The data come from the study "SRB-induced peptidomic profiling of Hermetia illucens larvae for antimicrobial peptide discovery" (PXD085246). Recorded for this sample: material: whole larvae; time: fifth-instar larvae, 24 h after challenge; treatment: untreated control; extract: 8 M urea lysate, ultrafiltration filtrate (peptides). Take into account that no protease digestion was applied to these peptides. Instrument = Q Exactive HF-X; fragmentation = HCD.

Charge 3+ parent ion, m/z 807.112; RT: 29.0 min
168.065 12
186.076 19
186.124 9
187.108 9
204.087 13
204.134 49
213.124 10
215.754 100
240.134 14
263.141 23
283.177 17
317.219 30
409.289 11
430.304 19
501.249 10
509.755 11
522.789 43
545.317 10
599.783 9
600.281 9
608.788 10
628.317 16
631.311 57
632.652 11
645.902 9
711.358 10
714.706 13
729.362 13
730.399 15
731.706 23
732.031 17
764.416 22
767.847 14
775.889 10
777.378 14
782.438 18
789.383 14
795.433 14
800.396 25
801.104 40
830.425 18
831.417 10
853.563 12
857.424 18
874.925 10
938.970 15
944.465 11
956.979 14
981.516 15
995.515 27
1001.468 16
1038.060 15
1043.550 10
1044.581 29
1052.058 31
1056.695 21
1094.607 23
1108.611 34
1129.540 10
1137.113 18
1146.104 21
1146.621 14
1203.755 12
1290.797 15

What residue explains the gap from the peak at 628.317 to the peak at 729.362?
The separation is 101.045, consistent with threonine (T) at residue mass 101.048.

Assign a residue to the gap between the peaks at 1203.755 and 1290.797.
The spacing of 87.042 matches serine (S), whose residue mass is 87.032.

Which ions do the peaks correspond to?
* 186.12 = y2-H2O
* 187.11 = y2-NH3
* 204.13 = y2
* 317.22 = y3
* 430.30 = y4
* 501.25 = b11++
* 599.78 = b13-H2O++
* 600.28 = b13-NH3++
* 608.79 = b13++
* 628.32 = b7
* 645.90 = y12++
* 711.36 = b8-H2O
* 729.36 = b8
* 801.10 = prec-H2O+++
* 857.42 = b9
* 874.93 = b18++
* 938.97 = b19++
* 944.47 = b10
* 995.52 = b20++
* 1001.47 = b11
* 1043.55 = b21-NH3++
* 1052.06 = b21++
* 1056.70 = y10
* 1108.61 = b22++
* 1129.54 = b12
* 1137.11 = b23++
* 1203.76 = y11
* 1290.80 = y12

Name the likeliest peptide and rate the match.
AGTNRGATQSGQSFGATRKILLGK (99%)

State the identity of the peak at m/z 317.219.
m/z: 317.219 | Ion: y3 | Description: the last 3 residues (LGK), charge 1+

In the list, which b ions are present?
b7, b8, b9, b10, b11, b12, b13, b18, b19, b20, b21, b22 and b23.

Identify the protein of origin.
Transgelin (HERILL_LOCUS1192, A0A7R8UBU0), residues 164 to 187.

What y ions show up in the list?
y2, y3, y4, y10, y11 and y12.